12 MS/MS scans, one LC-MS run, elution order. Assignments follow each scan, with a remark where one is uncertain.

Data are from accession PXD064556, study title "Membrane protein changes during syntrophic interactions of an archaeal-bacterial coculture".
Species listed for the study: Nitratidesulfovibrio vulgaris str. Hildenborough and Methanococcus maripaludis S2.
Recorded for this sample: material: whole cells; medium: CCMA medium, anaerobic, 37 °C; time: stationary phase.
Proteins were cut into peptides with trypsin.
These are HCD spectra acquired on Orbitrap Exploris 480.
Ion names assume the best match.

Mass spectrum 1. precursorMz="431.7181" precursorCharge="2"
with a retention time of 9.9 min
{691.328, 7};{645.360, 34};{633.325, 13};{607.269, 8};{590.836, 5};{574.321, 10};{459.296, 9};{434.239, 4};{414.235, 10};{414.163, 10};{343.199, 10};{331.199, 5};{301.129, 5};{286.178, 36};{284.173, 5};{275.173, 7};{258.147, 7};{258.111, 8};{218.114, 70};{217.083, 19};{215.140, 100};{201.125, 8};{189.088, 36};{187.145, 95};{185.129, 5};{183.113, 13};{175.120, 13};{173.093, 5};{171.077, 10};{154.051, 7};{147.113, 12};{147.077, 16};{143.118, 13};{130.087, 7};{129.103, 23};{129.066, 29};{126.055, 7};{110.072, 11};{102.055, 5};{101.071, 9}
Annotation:
| m/z | ion |
|---|---|
| 175.120 | y1 +R |
| 434.239 | y4 +SAT |
| 102.055 | a1 |
Possible sequences:
1. EGLESATR (90%)
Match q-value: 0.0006
Order not fixed by the main ion series: E1-E4, S5-T7

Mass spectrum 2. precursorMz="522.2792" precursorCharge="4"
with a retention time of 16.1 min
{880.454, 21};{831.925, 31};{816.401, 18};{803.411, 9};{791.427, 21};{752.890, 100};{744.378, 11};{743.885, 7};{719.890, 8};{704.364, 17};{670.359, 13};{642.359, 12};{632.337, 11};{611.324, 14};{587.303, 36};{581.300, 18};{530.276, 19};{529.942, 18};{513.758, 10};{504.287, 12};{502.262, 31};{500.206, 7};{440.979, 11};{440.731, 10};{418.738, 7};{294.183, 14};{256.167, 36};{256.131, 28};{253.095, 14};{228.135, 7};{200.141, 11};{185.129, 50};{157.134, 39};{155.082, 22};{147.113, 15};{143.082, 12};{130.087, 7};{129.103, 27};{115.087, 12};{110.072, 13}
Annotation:
| m/z | ion |
|---|---|
| 147.113 | y1 +K |
| 611.324 | y11^2 |
| 704.364 | y12^2 +W |
| 752.890 | y13^2 +P |
| 502.262 | y13^3 |
| 803.411 | y14^2 +T |
| 831.925 | y15^2 +G |
| 880.454 | y16^2 +P |
| 587.303 | y16^3 |
| 185.129 | b2 +LA |
| 256.167 | b3 +A |
| 129.103 | y1-18 |
| 130.087 | y1-17 |
| 743.885 | y13-18^2 |
| 744.378 | y13-17^2 |
| 157.134 | a2 |
| 115.087 | int. AA-28 |
| 143.082 | int. AA |
| 155.082 | int. PG |
| 256.131 | int. PGT |
| 110.072 | immonium H |
Possible sequences:
1. LAAAPGTPWSRPPAHETAQK (90%)
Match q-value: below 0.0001
Order not fixed by the main ion series: L1-A2, S10-Q19

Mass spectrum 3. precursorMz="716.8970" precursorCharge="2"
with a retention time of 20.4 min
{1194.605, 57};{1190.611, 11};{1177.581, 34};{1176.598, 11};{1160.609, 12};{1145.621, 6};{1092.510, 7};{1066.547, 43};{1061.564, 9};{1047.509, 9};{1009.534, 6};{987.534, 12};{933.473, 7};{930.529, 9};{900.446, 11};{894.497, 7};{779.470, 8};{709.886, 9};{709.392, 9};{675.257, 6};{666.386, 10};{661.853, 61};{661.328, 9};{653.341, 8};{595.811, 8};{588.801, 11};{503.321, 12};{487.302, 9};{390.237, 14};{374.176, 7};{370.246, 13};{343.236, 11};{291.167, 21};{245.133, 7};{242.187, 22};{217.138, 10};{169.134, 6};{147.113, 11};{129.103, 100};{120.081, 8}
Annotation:
| m/z | ion |
|---|---|
| 487.302 | y4 |
| 120.081 | immonium F |
Possible sequences:
1. VTFVEEQLPSKR (60%)

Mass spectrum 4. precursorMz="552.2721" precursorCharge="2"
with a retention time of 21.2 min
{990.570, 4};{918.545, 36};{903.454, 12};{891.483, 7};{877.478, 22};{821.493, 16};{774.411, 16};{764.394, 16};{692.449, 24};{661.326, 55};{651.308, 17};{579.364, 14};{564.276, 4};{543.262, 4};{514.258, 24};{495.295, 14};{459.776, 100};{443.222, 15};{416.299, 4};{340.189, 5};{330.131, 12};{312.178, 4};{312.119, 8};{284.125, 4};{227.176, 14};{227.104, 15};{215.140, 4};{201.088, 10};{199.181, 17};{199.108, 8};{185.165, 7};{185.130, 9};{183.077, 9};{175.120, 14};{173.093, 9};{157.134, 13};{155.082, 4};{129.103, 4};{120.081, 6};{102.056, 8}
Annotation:
| m/z | ion |
|---|---|
| 175.120 | y1 +R |
| 312.178 | y2 +H |
| 514.258 | y4 +AM |
| 774.411 | y6 +IF |
| 903.454 | y7 +E |
| 201.088 | b2 +EA |
| 330.131 | b3 +E |
| 661.326 | b6 +IFA |
| 183.077 | b2-18 |
| 312.119 | b3-18 |
| 102.056 | a1 |
| 173.093 | a2 |
| 543.262 | precursor-18^2 |
| 120.081 | immonium F |
Possible sequences:
1. EAEIFAMHR (99%)
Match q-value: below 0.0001
Order not fixed by the main ion series: E1-A2, I4-F5
Probable second peptide in the scan: IAPELYLKR (2+, m/z 551.84): b2 185.130, y3 416.299, y4 579.364, y5 692.449, y6 821.493, y7 918.545

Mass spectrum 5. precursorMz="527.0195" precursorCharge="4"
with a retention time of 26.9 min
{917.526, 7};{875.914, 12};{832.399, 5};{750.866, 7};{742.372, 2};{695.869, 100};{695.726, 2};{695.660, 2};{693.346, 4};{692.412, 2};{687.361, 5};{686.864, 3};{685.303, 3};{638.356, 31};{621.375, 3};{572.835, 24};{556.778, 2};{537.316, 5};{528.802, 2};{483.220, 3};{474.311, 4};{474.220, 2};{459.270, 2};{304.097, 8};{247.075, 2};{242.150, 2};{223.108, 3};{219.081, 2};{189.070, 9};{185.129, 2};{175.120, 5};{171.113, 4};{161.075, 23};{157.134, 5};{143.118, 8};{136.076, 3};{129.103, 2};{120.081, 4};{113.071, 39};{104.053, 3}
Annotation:
| m/z | ion |
|---|---|
| 175.120 | y1 +R |
| 693.346 | y12^2 |
| 750.866 | y13^2 +D |
| 832.399 | y14^2 +Y |
| 875.914 | y15^2 +S |
| 171.113 | b2 +AV |
| 242.150 | b3 +A |
| 143.118 | a2 |
| 120.081 | immonium F |
| 136.076 | immonium Y |
Possible sequences:
1. AVALSYDSFRPEDISAHAR (90%)
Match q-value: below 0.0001
Order not fixed by the main ion series: A1-V2, S8-A18
Probable second peptide in the scan: GMDMARPQAFSVIR (3+, m/z 526.94): b2 189.070, b3 304.097, y5 621.375, y6 692.412, y8 917.526

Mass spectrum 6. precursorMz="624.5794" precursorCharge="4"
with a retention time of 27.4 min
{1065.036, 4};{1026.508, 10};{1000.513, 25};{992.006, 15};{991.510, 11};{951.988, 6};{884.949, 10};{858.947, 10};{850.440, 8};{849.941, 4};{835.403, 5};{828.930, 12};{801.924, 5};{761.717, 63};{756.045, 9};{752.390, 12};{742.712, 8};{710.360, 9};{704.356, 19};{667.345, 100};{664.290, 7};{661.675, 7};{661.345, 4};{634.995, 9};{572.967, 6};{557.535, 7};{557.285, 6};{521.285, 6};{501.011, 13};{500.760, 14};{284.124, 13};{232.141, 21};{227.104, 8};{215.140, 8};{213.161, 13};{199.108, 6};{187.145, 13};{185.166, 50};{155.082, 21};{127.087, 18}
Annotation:
| m/z | ion |
|---|---|
| 232.141 | y2 +GR |
| 521.285 | y9^2 |
| 752.390 | y13^2 |
| 801.924 | y14^2 +V |
| 858.947 | y15^2 +N |
| 572.967 | y15^3 |
| 951.988 | y16^2 +W |
| 634.995 | y16^3 |
| 1000.513 | y17^2 +P |
| 667.345 | y17^3 |
| 1065.036 | y18^2 +E |
| 710.360 | y18^3 |
| 742.712 | y19^3 +P |
| 557.285 | y19^4 |
| 761.717 | y20^3 +G |
| 213.161 | b2 +VI |
| 849.941 | y15-18^2 |
| 850.440 | y15-17^2 |
| 991.510 | y17-18^2 |
| 992.006 | y17-17^2 |
| 185.166 | a2 |
| 127.087 | int. GP-28 |
| 155.082 | int. GP |
| 199.108 | int. PT |
| 227.104 | int. PE |
| 284.124 | int. GPE |
| 557.535 | y19^4 M+1 |
Possible sequences:
1. VIGPEPWNVAYVEPSRRPTDGR (90%)
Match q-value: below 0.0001
Order not fixed by the main ion series: V1-I2, A10-E13, P14-D20, G21-R22

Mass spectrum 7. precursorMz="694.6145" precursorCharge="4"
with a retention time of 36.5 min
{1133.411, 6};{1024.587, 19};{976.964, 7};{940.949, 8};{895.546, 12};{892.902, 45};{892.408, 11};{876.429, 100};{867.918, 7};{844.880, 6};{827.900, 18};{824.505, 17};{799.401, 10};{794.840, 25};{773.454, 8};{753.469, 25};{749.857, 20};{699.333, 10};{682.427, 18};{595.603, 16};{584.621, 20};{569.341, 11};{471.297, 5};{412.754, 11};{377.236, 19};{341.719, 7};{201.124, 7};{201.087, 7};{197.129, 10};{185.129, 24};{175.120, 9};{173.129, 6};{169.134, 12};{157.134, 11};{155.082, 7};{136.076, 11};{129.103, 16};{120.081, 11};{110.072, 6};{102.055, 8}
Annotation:
| m/z | ion |
|---|---|
| 175.120 | y1 +R |
| 876.429 | y7 |
| 699.333 | y12^2 |
| 749.857 | y13^2 +T |
| 799.401 | y14^2 +V |
| 827.900 | y15^2 +G |
| 584.621 | y16^3 +P |
| 940.949 | y17^2 +E |
| 569.341 | b5 |
| 682.427 | b6 +L |
| 341.719 | b6^2 |
| 753.469 | b7 +A |
| 377.236 | b7^2 |
| 824.505 | b8 +A |
| 412.754 | b8^2 |
| 895.546 | b9 +A |
| 1024.587 | b10 +E |
| 867.918 | y16-17^2 |
| 155.082 | int. PG |
| 157.134 | int. AL-28 |
| 173.129 | int. VT-28 |
| 185.129 | int. AL |
| 201.087 | int. AE |
| 201.124 | int. VT |
| 102.055 | immonium E |
| 120.081 | immonium F |
Possible sequences:
1. RLDALLAAAEPGVTGFSTEGLEDMRR (90%)
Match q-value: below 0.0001
Order not fixed by the main ion series: R1-L5, G15-E19, G20-R25

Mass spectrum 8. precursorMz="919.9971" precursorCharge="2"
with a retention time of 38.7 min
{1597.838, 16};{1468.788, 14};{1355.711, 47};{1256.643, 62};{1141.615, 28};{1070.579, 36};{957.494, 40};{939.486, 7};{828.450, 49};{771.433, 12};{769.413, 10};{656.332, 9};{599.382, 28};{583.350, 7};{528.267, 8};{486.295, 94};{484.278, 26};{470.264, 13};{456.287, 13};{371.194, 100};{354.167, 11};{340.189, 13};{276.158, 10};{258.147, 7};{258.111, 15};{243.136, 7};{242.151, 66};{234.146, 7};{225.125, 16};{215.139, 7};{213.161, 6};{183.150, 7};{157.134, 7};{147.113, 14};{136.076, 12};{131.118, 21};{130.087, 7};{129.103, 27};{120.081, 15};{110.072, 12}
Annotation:
| m/z | ion |
|---|---|
| 147.113 | y1 +K |
| 276.158 | y2 +E |
| 486.295 | y4 +PL |
| 599.382 | y5 +L |
| 771.433 | y7 +GD |
| 828.450 | y8 +G |
| 957.494 | y9 +E |
| 1070.579 | y10 +L |
| 1141.615 | y11 +A |
| 1256.643 | y12 +D |
| 1355.711 | y13 +V |
| 1468.788 | y14 +I |
| 1597.838 | y15 +E |
| 242.151 | b2 +LQ |
| 371.194 | b3 +E |
| 484.278 | b4 +I |
| 583.350 | b5 +V |
| 769.413 | b7 +DA |
| 129.103 | y1-18 |
| 130.087 | y1-17 |
| 258.147 | y2-18 |
| 939.486 | y9-18 |
| 225.125 | b2-17 |
| 354.167 | b3-17 |
| 456.287 | a4 |
| 213.161 | int. IV |
| 215.139 | int. EI-28 |
| 243.136 | int. EI |
| 258.111 | int. QE |
| 340.189 | int. PLE |
| 470.264 | int. QEIV |
Possible sequences:
1. LQEIVDALEGGDLPLEK (99%)
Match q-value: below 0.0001
Order not fixed by the main ion series: L1-Q2, G11-D12, P14-L15

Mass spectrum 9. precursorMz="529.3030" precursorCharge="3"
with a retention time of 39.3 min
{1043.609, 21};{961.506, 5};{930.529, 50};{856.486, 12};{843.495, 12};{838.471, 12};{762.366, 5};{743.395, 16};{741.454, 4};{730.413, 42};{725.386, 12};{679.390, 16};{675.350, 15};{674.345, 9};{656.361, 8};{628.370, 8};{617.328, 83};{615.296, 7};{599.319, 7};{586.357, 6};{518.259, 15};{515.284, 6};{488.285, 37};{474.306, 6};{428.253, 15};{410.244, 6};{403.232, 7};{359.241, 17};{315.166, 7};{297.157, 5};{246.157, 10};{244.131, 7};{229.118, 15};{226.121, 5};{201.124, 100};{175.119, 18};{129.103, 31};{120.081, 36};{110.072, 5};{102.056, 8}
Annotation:
| m/z | ion |
|---|---|
| 175.119 | y1 +R |
| 246.157 | y2 +A |
| 359.241 | y3 +I |
| 488.285 | y4 +E |
| 617.328 | y5 +E |
| 730.413 | y6 +I |
| 843.495 | y7 +I |
| 930.529 | y8 +S |
| 1043.609 | y9 +I |
| 586.357 | y10^2 +K |
| 679.390 | y12^2 +AD |
| 229.118 | b2 +DI |
| 656.361 | b6 |
| 743.395 | b7 +S |
| 856.486 | b8 +I |
| 599.319 | y5-18 |
| 725.386 | b7-18 |
| 838.471 | b8-18 |
| 201.124 | a2 |
| 628.370 | a6 |
| 244.131 | int. DK |
| 315.166 | int. ADK |
| 428.253 | int. IADK |
| 102.056 | immonium E |
Possible sequences:
1. DIADKISIIEEIAR (99%)
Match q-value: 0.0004
Order not fixed by the main ion series: D1-I2, A3-D4

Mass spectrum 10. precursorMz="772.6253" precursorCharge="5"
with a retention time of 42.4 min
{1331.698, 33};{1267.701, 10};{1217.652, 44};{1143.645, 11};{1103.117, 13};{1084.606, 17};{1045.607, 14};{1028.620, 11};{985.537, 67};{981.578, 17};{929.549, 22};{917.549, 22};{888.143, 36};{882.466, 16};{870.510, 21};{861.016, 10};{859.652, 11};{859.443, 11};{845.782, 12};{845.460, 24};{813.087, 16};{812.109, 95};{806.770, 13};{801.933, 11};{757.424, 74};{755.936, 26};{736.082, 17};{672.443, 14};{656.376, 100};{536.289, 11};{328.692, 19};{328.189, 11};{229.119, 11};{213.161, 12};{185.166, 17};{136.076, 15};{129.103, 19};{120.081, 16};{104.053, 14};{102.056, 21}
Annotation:
| m/z | ion |
|---|---|
| 656.376 | y6 |
| 328.692 | y6^2 |
| 757.424 | y7 +T |
| 870.510 | y8 +I |
| 985.537 | y9 +D |
| 1084.606 | y10 +V |
| 536.289 | b9^2 |
| 755.936 | b13^2 |
| 917.549 | b16^2 +PLL |
| 981.578 | b17^2 +Q |
| 1045.607 | b18^2 +Q |
| 1103.117 | b19^2 +D |
| 1217.652 | b22^2 +GGD |
| 812.109 | b22^3 |
| 1331.698 | b24^2 +VE |
| 888.143 | b24^3 |
| 185.166 | int. IV-28 |
| 213.161 | int. IV |
| 229.119 | int. VE |
| 328.189 | int. LVD |
| 102.056 | immonium E |
| 104.053 | immonium M |
Possible sequences:
1. MRDKVEQALAIVRPLLQQDGGDVELVDITPEGVVR (90%)
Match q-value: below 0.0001
Order not fixed by the main ion series: M1-L9, A10-R13, P14-L16, G20-D22, V23-E24, P30-R35

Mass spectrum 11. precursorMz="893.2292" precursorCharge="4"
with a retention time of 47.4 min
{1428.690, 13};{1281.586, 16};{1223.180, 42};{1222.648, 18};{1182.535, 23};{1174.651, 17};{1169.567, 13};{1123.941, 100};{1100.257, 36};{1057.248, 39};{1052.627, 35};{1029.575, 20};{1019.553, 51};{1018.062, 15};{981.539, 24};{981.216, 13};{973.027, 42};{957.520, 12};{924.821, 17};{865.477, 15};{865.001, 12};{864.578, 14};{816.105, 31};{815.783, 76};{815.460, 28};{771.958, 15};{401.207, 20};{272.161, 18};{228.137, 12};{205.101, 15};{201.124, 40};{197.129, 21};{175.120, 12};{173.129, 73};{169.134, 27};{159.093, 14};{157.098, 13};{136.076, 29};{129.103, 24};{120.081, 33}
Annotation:
| m/z | ion |
|---|---|
| 175.120 | y1 +R |
| 771.958 | y14^2 |
| 865.001 | y16^2 +AD |
| 973.027 | y18^2 +SE |
| 1029.575 | y19^2 +L |
| 957.520 | y27^3 |
| 981.216 | y28^3 +A |
| 1019.553 | y29^3 +D |
| 1057.248 | y30^3 +I |
| 1100.257 | y31^3 +E |
| 1123.941 | y32^3 +A |
| 201.124 | b2 +SI |
| 272.161 | b3 +A |
| 401.207 | b4 +E |
| 173.129 | a2 |
Possible sequences:
1. SIAEIDAVARDNGSLLSEADTAIRGIEDKTGILR (90%)
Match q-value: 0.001
Order not fixed by the main ion series: S1-I2, V8-L15, S17-E18, A19-D20, T21-L33

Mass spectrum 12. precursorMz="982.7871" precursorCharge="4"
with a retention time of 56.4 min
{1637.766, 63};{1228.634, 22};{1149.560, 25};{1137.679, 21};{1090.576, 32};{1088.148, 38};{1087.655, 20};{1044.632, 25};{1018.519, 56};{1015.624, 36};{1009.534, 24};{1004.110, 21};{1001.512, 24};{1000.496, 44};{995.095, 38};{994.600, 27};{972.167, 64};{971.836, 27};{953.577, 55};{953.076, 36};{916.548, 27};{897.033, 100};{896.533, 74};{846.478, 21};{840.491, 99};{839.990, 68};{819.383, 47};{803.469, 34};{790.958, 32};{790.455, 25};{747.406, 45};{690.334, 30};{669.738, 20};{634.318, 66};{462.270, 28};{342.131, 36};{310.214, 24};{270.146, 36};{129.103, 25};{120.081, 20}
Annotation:
| m/z | ion |
|---|---|
| 462.270 | y4 |
| 634.318 | y6 +GD |
| 747.406 | y7 +I |
| 846.478 | y8 +V |
| 1018.519 | y10 +GD |
| 1149.560 | y11 +M |
| 1637.766 | y15 |
| 819.383 | y15^2 |
| 690.334 | b6 |
| 790.455 | b14^2 |
| 839.990 | b15^2 +V |
| 896.533 | b16^2 +L |
| 953.076 | b17^2 +L |
| 994.600 | b18-18^2 |
| 995.095 | b18-17^2 |
| 1044.632 | b19-17^2 |
| 1087.655 | b20-18^2 |
| 1088.148 | b20-17^2 |
| 1137.679 | b21-17^2 |
| 310.214 | int. PVL |
| 342.131 | int. PDE |
| 120.081 | immonium F |
| 790.958 | b14^2 M+1 |
| 840.491 | b15^2 M+1 |
| 897.033 | b16^2 M+1 |
| 953.577 | b17^2 M+1 |
Possible sequences:
1. KAMEMVKPVLLEPLVLLTVSVPDEFMGDVIGDLSSR (90%)
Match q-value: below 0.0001
Order not fixed by the main ion series: K1-V6, K7-L14, T18-V21, P22-F25, G27-D28, G31-D32, L33-R36